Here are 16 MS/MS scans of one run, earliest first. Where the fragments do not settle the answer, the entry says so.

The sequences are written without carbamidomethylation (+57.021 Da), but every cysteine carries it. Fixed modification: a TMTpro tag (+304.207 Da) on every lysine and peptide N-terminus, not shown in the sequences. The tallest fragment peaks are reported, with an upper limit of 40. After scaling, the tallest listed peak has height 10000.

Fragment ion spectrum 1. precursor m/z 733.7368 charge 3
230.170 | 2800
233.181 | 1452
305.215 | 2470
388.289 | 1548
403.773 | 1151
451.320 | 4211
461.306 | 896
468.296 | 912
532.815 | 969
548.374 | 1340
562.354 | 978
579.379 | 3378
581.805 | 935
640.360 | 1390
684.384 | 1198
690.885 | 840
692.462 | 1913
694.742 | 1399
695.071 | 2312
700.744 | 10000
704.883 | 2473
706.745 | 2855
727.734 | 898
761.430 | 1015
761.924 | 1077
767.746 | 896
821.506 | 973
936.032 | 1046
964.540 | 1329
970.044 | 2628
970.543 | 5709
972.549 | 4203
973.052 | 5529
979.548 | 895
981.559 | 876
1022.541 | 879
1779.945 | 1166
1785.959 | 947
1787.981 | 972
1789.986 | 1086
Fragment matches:
p-H3PO4+++ 700.74
y1+ 451.32
y2+ 579.38
b7-H3PO4++ 704.88
tag ion 305.22
y3+ 692.46
b6-H3PO4++ 640.36
b2-H3PO4++ 403.77
b8-H3PO4++ 761.43
y2-NH3+ 562.35
y4+ 821.51
b4-H3PO4++ 532.82
b4++ 581.81
b3-H3PO4++ 468.30
ID: KS(+79.97)EESQEIQK as its M+1 isotope
Chance of being right: 99%
Also possible: none
Molecular formula: C73[13C]21H160N17[15N]6O33P; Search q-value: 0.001; Taxon: Mus musculus

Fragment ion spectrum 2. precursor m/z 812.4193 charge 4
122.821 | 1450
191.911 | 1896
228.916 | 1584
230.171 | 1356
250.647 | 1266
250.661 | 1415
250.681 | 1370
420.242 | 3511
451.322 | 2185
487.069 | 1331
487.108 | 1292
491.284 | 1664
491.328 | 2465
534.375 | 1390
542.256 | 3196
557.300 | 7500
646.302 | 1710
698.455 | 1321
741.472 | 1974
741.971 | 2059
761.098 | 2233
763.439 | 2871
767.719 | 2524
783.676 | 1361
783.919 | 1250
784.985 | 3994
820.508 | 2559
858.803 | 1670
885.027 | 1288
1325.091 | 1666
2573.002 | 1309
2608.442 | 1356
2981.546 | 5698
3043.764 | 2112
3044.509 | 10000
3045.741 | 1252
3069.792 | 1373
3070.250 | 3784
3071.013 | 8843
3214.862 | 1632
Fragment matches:
b2+ 557.30
y11++ 784.99
b1+ 420.24
b8-H3PO4++ 542.26
y12++ 820.51
y1+ 451.32
y10++ 13C 741.97
y10++ 741.47
y4++ 534.38
y13++ 885.03
ID: N(+0.98)HPGS(+79.97)DTSPEAEASSGGGGVALKK
Chance of being right: 90%
Also possible: none
Molecular formula: C116[13C]21H224N31[15N]6O50P; Taxon: Mus musculus

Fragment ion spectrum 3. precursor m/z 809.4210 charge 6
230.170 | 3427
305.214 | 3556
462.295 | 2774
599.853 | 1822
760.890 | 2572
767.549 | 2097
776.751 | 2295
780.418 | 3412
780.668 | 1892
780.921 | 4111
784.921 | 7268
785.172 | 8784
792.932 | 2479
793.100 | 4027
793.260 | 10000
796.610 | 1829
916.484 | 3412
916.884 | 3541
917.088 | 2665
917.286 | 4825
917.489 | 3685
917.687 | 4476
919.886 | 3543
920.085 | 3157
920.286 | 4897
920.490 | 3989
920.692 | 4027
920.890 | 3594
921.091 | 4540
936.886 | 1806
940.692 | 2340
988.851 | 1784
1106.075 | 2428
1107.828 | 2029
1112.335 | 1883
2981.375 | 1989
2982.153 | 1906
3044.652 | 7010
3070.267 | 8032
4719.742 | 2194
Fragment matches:
tag ion 305.21
b3++ 462.30
ID: EGKPEDEVEPEDEEKS(+79.97)DEEEKPDKK as its M+2 isotope
Chance of being right: 35%
Also possible: WKQVT(+79.97)IDPNLFADGQMDDLVCFEELTDYRLVK (15%); something unlisted (50%)

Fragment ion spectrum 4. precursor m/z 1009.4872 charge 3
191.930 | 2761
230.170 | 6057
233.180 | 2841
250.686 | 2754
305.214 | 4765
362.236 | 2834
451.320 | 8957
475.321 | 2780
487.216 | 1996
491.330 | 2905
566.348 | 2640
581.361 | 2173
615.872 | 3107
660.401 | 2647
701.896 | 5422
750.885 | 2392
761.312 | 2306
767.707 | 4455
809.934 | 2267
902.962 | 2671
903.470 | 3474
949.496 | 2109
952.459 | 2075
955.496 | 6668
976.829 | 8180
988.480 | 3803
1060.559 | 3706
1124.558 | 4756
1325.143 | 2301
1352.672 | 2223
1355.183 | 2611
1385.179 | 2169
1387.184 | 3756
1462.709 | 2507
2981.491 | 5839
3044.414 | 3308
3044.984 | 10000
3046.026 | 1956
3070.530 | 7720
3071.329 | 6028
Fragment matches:
y1+ 451.32
p-H3PO4+++ 976.83
y7-H3PO4++ 701.90
tag ion 305.21
b8+ 1124.56
b8-CH4SO+ 1060.56
y11-H3PO4++ 13C 903.47
y5-H3PO4++ 615.87
b1+ 362.24
b2+ 475.32
y11-H3PO4++ 902.96
b4+ 660.40
y2+ 566.35
b12-CH4SO+ 1462.71
y7++ 750.89
y9-H3PO4++ 809.93
y4++ 581.36
ID: GLGQM(+15.99)TTN(+0.98)ADTDGDS(+79.97)YKDK
Chance of being right: 90%
Also possible: none
Molecular formula: C105[13C]21H204N25[15N]6O49PS; Taxon: Mus musculus

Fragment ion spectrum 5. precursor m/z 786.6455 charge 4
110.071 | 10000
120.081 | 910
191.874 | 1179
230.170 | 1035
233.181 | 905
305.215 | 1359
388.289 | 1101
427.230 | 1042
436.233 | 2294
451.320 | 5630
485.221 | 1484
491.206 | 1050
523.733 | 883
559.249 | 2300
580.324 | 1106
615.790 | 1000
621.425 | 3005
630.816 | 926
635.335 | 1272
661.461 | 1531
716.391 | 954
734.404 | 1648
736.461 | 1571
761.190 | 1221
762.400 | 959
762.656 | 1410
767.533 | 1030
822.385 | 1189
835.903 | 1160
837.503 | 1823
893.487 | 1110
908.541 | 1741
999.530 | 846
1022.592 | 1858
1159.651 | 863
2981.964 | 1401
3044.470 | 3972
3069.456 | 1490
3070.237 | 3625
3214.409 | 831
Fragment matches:
immonium H 110.07
y1+ 451.32
y3+ 621.43
b2+ 559.25
b6-H3PO4++ 436.23
y7+ 1022.59
y5+ 837.50
y6+ 908.54
b5-H3PO4+ 734.40
y4+ 736.46
b6++ 485.22
tag ion 305.22
b4-H3PO4+ 635.34
y14++ 893.49
y8++ 580.32
b9-H3PO4++ 630.82
y8+ 1159.65
ID: S(+79.97)SSSVHLM(+15.99)EPQ(+0.98)TTVVHNATDGIK
Chance of being right: 50%
Also possible: S(+79.97)SSSVHLM(+15.99)EPQTTVVHNATDGIK as its M+1 isotope (20%); SS(+79.97)SSVHLM(+15.99)EPQTTVVHNATDGIK as its M+1 isotope (10%); something unlisted (20%)

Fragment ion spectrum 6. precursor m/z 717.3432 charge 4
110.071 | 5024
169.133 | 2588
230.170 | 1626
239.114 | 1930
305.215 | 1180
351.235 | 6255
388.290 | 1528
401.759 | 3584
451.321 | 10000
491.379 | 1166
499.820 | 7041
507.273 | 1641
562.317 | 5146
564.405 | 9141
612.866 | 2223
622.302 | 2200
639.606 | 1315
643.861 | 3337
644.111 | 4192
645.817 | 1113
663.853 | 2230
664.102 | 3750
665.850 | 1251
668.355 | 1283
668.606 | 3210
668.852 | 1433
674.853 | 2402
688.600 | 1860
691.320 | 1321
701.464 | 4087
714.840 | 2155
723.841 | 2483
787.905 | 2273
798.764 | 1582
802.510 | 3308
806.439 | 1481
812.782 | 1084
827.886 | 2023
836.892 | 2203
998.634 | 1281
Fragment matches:
y1+ 451.32
y2+ 564.41
y6++ 499.82
y3++ 351.24
b5-H3PO4++ 562.32
immonium H 110.07
y3+ 701.46
y4++ 401.76
y4+ 802.51
y8++ 612.87
b3+ 622.30
TH internal 239.11
b2+ 507.27
b4-H3PO4+ 691.32
y6+ 998.63
tag ion 305.22
b6-H3PO4++ 645.82
ID: SDDS(+79.97)KS(+79.97)SS(+79.97)PEPVTHLK
Chance of being right: 70%
Also possible: SDDS(+79.97)KSS(+79.97)S(+79.97)PEPVTHLK (15%); SDDS(+79.97)KS(+79.97)S(+79.97)SPEPVTHLK (10%)
Taxon: Mus musculus

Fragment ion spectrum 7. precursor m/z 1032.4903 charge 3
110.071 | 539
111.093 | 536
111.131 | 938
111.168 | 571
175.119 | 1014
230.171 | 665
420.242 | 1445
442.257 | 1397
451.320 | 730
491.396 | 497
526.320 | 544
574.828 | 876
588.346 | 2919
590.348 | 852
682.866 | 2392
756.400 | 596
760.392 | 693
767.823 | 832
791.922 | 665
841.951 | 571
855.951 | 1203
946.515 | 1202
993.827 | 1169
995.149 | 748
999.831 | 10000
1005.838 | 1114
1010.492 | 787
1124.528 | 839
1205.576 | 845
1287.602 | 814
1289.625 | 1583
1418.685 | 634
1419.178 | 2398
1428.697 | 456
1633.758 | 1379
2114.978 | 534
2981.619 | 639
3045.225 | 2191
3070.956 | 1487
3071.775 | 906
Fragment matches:
p-H3PO4+++ 999.83
y6+ 588.35
b10-H3PO4++ 682.87
y24-H3PO4++ 1289.63
b1+ 420.24
b5++ 442.26
y15+ 1633.76
b13-H3PO4++ 855.95
y1+ 175.12
b8-H3PO4++ 574.83
b3+ 590.35
b19-H3PO4++ 1205.58
y11+ 1124.53
y12+ 1287.60
y10+ 1010.49
y8+ 760.39
b12-H3PO4++ 791.92
b11-H3PO4++ 756.40
immonium H 110.07
y20-H3PO4+ 2114.98
ID: N(+0.98)GLHRPVS(+79.97)TDFAQYNSYGDISGGVR
Chance of being right: 90%
Also possible: none
Molecular formula: C125[13C]7H201N36[15N]2O46P; Taxon: Mus musculus

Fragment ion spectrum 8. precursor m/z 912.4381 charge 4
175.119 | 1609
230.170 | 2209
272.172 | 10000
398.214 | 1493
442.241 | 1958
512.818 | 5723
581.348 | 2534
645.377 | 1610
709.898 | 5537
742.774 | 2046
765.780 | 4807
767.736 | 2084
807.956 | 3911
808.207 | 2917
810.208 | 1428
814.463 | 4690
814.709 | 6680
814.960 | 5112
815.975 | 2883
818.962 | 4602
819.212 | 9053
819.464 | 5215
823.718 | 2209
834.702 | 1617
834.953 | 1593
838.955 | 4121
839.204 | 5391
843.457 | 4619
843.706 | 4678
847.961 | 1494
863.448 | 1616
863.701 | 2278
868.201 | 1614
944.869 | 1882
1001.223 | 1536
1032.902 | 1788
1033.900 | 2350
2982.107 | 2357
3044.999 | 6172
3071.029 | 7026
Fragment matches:
y2+ 272.17
b4++ 512.82
b8++ 709.90
b10++ 815.98
b5++ 581.35
y4-H3PO4+ 442.24
b7++ 645.38
y1+ 175.12
ID: AKTDHGAEIVY(+79.97)KS(+79.97)PVVS(+79.97)GDTS(+79.97)PR
Chance of being right: 70%
Also possible: AKTDHGAEIVYKS(+79.97)PVVS(+79.97)GDT(+79.97)S(+79.97)PR (5%); AKTDHGAEIVY(+79.97)KS(+79.97)PVVS(+79.97)GDT(+79.97)SPR (5%); something unlisted (20%)
Taxon: Mus musculus

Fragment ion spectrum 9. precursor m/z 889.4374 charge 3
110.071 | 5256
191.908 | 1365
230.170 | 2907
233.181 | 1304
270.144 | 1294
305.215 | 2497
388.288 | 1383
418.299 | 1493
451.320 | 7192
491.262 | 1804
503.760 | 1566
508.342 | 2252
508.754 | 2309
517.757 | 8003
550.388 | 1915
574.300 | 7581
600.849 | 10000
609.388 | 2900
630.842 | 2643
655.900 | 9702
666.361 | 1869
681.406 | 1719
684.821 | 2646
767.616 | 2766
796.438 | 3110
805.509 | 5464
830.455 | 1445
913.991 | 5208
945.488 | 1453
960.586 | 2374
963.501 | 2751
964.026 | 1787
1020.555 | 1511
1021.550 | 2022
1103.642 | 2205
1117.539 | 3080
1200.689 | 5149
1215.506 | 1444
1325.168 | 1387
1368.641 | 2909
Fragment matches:
y9++ 600.85
y1+ 451.32
y5+ 805.51
immonium H 110.07
y9+ 1200.69
b8-H3PO4+ 1117.54
b10-H3PO4+ 1368.64
y3+ 609.39
b10-H3PO4++ 684.82
tag ion 305.22
y2+ 508.34
y8+ 1103.64
b1+ 418.30
b6-H3PO4+ 945.49
b5-H3PO4+ 830.46
b8+ 1215.51
ID: LS(+79.97)LDDDGN(+0.98)HNPPSNPVTGK
Chance of being right: 90%
Also possible: none
Molecular formula: C98[13C]14H179N26[15N]4O42P; Taxon: Mus musculus

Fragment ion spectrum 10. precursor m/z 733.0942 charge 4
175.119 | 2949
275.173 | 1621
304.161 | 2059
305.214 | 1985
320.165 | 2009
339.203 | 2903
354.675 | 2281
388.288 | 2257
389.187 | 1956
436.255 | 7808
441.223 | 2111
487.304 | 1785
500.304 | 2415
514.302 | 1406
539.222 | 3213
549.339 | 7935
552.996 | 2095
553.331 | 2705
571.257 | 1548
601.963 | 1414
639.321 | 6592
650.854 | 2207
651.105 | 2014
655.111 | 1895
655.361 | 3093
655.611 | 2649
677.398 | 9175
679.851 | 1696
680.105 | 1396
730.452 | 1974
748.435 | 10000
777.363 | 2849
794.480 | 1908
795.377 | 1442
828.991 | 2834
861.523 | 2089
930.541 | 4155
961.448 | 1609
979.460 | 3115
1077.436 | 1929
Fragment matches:
b4+ 748.44
b3+ 677.40
b2+ 549.34
b1+ 436.26
y5+ 639.32
b6-H3PO4+ 930.54
y9++ 539.22
y9-H3PO4+ 979.46
y1+ 175.12
y6-H3PO4++ 354.68
y3+ 441.22
b5+ 861.52
y2+ 304.16
y5++ 320.17
tag ion 305.21
b8-H3PO4++ 730.45
y9+ 1077.44
b9-H3PO4++ 794.48
y7-H3PO4+ 795.38
ID: MLQAIS(+79.97)PKQS(+79.97)PSSS(+79.97)PTHER
Chance of being right: 95%
Also possible: none
Molecular formula: C103[13C]14H198N29[15N]4O45P3S; Taxon: Mus musculus

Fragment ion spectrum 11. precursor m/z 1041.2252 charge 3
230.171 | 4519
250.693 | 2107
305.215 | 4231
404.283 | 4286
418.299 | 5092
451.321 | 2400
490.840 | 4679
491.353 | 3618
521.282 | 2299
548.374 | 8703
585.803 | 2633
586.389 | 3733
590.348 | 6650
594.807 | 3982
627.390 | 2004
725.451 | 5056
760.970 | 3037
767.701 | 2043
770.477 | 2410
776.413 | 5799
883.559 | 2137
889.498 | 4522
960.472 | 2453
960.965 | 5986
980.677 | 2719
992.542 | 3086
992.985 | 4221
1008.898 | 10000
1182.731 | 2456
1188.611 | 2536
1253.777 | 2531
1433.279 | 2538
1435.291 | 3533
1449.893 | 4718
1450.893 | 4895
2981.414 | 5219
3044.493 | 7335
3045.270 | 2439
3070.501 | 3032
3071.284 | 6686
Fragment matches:
y2+ 548.37
b3+ 590.35
b5+ 776.41
y8++ 725.45
y8+ 13C 1450.89
y8+ 1449.89
y3++ 490.84
b6+ 889.50
b1+ 404.28
tag ion 305.22
y9++ 760.97
y3+ 980.68
b9-H2O+ 1188.61
y6+ 1253.78
y5+ 1182.73
y1+ 451.32
y6++ 627.39
ID: VADGQ(+0.98)ISTEVS(+79.97)EAPVASDKPK
Chance of being right: 90%
Also possible: none
Molecular formula: C114[13C]21H225N26[15N]6O48P

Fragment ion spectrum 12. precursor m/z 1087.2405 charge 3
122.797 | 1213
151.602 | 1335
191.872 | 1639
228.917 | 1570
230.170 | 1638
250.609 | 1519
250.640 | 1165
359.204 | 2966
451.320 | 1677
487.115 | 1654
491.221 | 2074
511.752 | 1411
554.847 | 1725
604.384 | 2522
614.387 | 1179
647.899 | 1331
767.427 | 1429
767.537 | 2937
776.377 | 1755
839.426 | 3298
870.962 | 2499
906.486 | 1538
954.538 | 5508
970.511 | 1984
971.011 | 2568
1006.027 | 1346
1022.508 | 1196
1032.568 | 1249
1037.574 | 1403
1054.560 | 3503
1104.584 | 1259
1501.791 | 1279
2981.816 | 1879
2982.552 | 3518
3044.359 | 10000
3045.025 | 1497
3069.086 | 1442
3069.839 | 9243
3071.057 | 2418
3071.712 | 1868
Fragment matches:
y9+ 954.54
y3+ 359.20
b12++ 13C 971.01
b5++ 604.38
b10++ 870.96
b12++ 970.51
b4++ 554.85
b11++ 906.49
y10-H3PO4+ 1037.57
b13++ 1006.03
b6++ 647.90
ID: KEELVSSEDDAQALT(+79.97)PVTQGLPSR as its M+1 isotope
Chance of being right: 90%
Also possible: none
Molecular formula: C124[13C]14H231N32[15N]4O51P; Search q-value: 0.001; Taxon: Mus musculus

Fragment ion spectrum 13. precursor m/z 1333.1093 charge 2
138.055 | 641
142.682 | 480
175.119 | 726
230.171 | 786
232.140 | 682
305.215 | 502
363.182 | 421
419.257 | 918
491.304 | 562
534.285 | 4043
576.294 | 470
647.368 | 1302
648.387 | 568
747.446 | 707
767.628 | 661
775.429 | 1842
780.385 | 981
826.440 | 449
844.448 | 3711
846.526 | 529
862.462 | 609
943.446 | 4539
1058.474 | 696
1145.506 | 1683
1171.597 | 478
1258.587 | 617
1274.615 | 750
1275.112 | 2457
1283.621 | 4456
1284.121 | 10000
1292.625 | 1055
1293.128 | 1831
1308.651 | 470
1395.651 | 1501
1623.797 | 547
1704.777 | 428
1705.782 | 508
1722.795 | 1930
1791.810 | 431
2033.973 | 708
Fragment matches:
p-H3PO4++ 13C 1284.12
y9+ 943.45
p-H3PO4++ 1283.62
b2+ 534.29
b5-H3PO4+ 844.45
y16+ 1722.80
b4+ 775.43
y11+ 1145.51
y13+ 1395.65
b3+ 647.37
y8+ 780.39
b1+ 419.26
y1+ 175.12
y10+ 1058.47
y2+ 232.14
y12+ 1258.59
b12-H3PO4+ 1623.80
tag ion 305.22
b8-H3PO4+ 1171.60
y6+ 576.29
b9-H3PO4+ 1308.65
y17-H3PO4+ 1791.81
y3+ 363.18
ID: NDLQS(+79.97)PTEHISDYGFGGVMGR as its M+1 isotope
Chance of being right: 95%
Also possible: none
Molecular formula: C105[13C]7H172N29[15N]2O40PS; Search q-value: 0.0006; Taxon: Mus musculus

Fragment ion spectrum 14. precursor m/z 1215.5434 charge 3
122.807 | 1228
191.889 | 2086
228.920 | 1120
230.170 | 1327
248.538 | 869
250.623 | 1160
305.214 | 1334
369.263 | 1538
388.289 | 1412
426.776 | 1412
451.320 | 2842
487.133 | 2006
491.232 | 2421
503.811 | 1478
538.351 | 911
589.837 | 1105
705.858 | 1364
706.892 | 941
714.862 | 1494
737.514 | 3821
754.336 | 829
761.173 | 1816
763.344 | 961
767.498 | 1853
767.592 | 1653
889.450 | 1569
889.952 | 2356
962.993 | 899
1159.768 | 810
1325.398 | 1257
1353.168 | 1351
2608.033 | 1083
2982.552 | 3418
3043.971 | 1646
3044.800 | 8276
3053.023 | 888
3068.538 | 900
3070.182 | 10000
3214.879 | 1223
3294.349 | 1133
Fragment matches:
b1+ 737.51
y1+ 451.32
b11++ 13C 889.95
b11++ 889.45
b1++ 369.26
b4++ 503.81
tag ion 305.21
b6++ 589.84
b8++ 706.89
y2+ 538.35
b12++ 962.99
ID: KPGDGDSFYSDFPPGGSTNS(+79.97)AS(+79.97)S(+79.97)SK
Chance of being right: 15%
Also possible: KPGDGDSFYSDFPPGGS(+79.97)TNS(+79.97)ASS(+79.97)SK (15%); KPGDGDSFYSDFPPGGS(+79.97)TNSAS(+79.97)S(+79.97)SK (10%); KPGDGDSFYSDFPPGGS(+79.97)TNS(+79.97)AS(+79.97)SSK (10%); something unlisted (50%)

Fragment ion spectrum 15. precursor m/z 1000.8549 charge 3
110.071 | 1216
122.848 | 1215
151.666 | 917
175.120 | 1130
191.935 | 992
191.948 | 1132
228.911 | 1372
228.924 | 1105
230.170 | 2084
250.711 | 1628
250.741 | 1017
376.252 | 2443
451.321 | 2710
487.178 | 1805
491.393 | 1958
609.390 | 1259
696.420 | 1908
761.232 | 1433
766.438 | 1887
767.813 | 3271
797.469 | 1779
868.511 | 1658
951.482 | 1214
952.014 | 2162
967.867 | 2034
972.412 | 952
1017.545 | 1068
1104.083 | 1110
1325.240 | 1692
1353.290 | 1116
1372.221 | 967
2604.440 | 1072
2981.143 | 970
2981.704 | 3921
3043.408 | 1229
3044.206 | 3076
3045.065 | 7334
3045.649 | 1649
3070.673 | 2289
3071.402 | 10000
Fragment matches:
y1+ 451.32
b1+ 376.25
b12-H3PO4++ 952.01
p-H3PO4+++ 967.87
y4+ 696.42
b9-H3PO4++ 766.44
y5+ 797.47
y6+ 868.51
y3+ 609.39
b13-H3PO4++ 1017.55
ID: APKEELAS(+79.97)DLEEMATSSAK as its M+1 isotope
Chance of being right: 90%
Also possible: none
Molecular formula: C107[13C]21H215N24[15N]6O46PS; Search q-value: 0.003; Taxon: Mus musculus

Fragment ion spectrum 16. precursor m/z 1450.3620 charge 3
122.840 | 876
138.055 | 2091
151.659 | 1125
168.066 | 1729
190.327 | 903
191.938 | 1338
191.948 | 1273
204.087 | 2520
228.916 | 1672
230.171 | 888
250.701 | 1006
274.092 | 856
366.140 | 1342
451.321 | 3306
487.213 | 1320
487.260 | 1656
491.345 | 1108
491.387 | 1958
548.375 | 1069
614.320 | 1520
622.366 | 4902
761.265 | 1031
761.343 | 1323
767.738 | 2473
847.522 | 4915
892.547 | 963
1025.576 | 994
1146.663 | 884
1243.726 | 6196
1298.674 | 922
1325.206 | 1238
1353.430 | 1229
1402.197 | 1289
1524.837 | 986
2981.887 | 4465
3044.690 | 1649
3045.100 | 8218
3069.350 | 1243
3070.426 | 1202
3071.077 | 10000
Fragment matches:
y9+ 1243.73
y5+ 847.52
y9++ 622.37
y1+ 451.32
b3+ 614.32
y8+ 1146.66
ID: GHDLS(+79.97)PLASDILTNTSGSM(+15.99)DEGDDYLPPTTPAVEK as its M+1 isotope
Chance of being right: 35%
Also possible: GHDLSPLASDILTNTS(+79.97)GSM(+15.99)DEGDDYLPPTTPAVEK as its M+1 isotope (5%); something unlisted (60%)

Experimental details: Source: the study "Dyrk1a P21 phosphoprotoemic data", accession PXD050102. Biological source: Mus musculus. The study characterises knock-in mice carrying a human autism-linked Dyrk1a frameshift mutation (I48K) and tests whether early chronic lithium treatment rescues their phenotypes. Whole-brain phospho-proteomes were compared between wild-type and mutant mice, vehicle- or lithium-treated, at postnatal day 21. Only two fraction runs are deposited, so each run likely holds several conditions. Recorded for this sample: material: whole brain; time: postnatal day 21; extract: phosphopeptide immunoaffinity enrichment. Proteins were proteolysed with trypsin. Fragmentation: HCD; instrument: Orbitrap Fusion.